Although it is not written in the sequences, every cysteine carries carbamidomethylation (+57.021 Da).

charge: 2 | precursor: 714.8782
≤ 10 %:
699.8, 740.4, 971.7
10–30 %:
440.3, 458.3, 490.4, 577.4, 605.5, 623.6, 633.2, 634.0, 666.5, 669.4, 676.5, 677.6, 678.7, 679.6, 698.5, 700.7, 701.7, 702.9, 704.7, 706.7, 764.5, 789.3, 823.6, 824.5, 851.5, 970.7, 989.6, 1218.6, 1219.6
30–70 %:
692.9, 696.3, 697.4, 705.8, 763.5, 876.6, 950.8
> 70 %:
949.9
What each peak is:
605.5  y5
676.5  y6 +A
763.5  y7 +S
876.6  y8 +L
989.6  y9 +L
1218.6  y11 +ND
440.3  b4
666.5  b6 or y12²⁺
705.8  parent-H2O²⁺
764.5  y7+i
1219.6  y11+i
Suggested sequence: PLNDLLSATELDK [99%]
Elemental formula: C62H105N15O23
Calculated monoisotopic mass: 1427.7508 Da
Precursor mass error: -6.2 ppm
Matched intensity: 26%
Organism: Mus musculus
Measured neutral mass: 1427.742 Da
Cleavage: one end was not made by the enzyme
Order not shown by the fragments: P1-L2, N3-D4, T9-K13

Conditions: Sampled organism(s): Mus musculus. Proteins were subjected to digestion with trypsin. Instrument: LTQ Orbitrap; fragmentation: CID. The fragment scans are low resolution (about ±0.5 m/z).